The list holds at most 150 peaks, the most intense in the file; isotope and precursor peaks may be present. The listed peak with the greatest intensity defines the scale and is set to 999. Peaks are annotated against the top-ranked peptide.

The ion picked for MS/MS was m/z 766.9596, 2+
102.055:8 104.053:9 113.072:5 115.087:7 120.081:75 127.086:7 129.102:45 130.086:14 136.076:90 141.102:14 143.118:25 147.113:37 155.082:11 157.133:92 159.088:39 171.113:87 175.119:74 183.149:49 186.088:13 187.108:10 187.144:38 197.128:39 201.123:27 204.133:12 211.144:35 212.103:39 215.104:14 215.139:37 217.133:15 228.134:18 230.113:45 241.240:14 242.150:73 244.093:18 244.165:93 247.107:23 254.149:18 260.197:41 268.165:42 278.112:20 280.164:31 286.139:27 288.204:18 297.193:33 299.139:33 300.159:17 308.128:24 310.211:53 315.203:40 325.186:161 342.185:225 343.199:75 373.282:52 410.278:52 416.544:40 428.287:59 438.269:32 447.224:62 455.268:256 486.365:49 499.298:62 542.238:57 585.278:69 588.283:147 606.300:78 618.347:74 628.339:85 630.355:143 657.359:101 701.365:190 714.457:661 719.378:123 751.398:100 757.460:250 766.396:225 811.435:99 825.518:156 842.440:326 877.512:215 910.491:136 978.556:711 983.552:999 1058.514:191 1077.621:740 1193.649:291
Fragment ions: 147.11 y1 +K, 260.20 y2 +I, 373.28 y3 +L, 486.37 y4 +L, 714.46 y6 +PM, 877.51 y7 +Y, 171.11 b2 +LG, 242.15 b3 +A, 343.20 b4 +T, 129.10 y1-18, 130.09 y1-17, 325.19 b4-18, 438.27 b5-18, 143.12 a2, 315.20 a4, 212.10 int(GAT-18), 230.11 int(GAT), 342.19 int(PML), 455.27 int(PMLL), 104.05 M immonium, 136.08 Y immonium
ID: LGATLVTYPMLLIK (99%)
Modified residues: none; Elemental formula: C73H125N15O18S; Monoisotopic mass: 1531.9048 Da; Explained intensity: 25%; Precursor neutral mass: 1531.905 Da; Order taken from the database: L1-G2, L5-T7, P9-M10

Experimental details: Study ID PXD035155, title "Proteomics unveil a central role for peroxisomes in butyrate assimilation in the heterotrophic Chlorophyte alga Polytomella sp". Species: Polytomella sp. SAG 198.80. Sample details: strain: SAG 198.80; material: cells; medium: HBP medium with butyrate (1 gC/L); time: exponential growth phase. For digestion, trypsin was used. The mass spectrometer was Q Exactive HF.